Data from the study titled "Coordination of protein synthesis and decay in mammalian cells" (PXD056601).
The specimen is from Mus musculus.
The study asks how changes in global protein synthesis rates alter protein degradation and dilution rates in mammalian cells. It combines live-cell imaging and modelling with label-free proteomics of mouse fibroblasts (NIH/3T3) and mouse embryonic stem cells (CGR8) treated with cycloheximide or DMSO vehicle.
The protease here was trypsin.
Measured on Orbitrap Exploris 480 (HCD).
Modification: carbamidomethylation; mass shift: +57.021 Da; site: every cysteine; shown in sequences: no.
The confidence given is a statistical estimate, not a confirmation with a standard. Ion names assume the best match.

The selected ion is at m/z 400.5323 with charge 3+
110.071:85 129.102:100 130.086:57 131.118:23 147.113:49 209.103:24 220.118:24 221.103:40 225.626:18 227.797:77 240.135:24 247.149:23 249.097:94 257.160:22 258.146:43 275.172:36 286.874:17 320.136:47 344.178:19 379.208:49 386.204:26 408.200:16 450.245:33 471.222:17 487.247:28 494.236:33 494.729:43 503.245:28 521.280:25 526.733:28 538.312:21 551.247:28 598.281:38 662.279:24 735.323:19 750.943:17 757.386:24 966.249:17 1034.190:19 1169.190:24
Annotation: 147.113 [y1+ +K], 275.172 [y2+ +Q], 551.247 [y4+ +M[+15.9949]E], 379.208 [b3+ +LQH], 450.245 [b4+ +A], 225.626 [b4++], 521.280 [b5+ +A], 129.102 [y1-H2O+], 130.086 [y1-NH3+], 257.160 [y2-H2O+], 258.146 [y2-NH3+], 386.204 [y3-H2O+], 487.247 [y4-CH4SO+], 662.279 [y5-NH3+], 757.386 [y7-CH4SO+], 408.200 [int(QHAA)], 110.071 [H immonium]
Best hit: LQHAAQM[+15.9949]EQK (prob. 99%)
Modified residues: oxidation on M7; Theoretical neutral mass: 1198.5765 Da; Explained intensity: 48%; Bond coverage: 6 of 9; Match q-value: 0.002; Protein's organism: Mus musculus